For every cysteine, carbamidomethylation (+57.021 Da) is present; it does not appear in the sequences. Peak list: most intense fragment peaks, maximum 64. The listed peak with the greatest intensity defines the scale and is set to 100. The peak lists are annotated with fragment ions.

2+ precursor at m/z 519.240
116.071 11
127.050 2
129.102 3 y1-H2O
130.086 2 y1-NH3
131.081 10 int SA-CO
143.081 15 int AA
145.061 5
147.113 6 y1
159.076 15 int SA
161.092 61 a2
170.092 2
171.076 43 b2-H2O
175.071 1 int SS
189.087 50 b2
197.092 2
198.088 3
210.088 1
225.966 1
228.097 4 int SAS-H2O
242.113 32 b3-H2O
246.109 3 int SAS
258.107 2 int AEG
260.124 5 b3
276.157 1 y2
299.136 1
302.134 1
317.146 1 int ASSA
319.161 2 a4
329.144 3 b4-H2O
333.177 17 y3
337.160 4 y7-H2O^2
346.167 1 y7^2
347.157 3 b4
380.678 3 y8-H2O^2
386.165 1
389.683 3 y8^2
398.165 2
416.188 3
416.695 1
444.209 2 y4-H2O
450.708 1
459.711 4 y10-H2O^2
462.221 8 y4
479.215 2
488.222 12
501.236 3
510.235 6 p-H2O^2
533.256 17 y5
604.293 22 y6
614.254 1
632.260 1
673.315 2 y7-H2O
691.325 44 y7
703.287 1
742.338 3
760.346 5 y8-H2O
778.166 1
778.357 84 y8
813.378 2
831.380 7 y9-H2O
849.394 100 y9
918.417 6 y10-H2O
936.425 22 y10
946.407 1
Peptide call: TSASSAAEGEK (99%)
Modified residues: none; Explained intensity: 90%; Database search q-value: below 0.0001; Measured neutral mass: 1036.465 Da

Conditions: Sample species: Scophthalmus maximus. Peptides were generated by digestion with trypsin. For these measurements the instrument was Q Exactive HF and fragmentation was done by HCD.